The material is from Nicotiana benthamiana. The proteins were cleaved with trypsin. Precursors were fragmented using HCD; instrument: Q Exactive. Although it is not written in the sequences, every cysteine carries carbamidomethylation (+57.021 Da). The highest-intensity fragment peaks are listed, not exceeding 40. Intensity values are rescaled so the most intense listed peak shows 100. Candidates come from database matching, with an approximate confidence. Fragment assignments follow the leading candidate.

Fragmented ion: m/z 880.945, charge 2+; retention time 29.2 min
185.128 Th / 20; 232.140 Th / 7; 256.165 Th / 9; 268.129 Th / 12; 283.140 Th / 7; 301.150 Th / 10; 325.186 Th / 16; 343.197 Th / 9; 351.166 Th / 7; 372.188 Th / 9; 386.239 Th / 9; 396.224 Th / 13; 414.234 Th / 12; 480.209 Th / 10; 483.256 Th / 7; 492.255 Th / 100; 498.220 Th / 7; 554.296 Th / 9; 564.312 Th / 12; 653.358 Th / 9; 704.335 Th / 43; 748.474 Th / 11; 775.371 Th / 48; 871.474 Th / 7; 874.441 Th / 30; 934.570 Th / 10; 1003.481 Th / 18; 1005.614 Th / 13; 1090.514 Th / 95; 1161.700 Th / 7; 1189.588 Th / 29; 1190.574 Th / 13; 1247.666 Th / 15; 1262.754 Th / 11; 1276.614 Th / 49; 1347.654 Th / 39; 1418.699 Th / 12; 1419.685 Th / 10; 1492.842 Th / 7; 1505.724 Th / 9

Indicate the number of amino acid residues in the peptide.
The peptide has 18 residues.

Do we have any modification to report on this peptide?
None.

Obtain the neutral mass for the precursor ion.
Take the m/z, subtract 1.00728, multiply what remains by 2, and you get 1759.875 Da.

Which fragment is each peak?
185.13 b2, 232.14 y2, 256.17 b3, 301.15 int(AASA), 325.19 b4-H2O, 343.20 b4, 386.24 a5, 396.22 b5-H2O, 414.23 b5, 492.26 y4, 554.30 b7-H2O, 653.36 b8-H2O, 704.34 y6, 775.37 y7, 874.44 y8, 1003.48 y9, 1090.51 y10, 1189.59 y11, 1276.61 y12, 1347.65 y13, 1418.70 y14, 1505.72 y15

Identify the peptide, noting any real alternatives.
LAASAASVSEVAPDPYGR (99%)

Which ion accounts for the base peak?
m/z 492.255 is identified as y4, representing the last 4 residues (PYGR), charge 1+.

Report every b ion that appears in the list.
b2, b3, b4 and b5.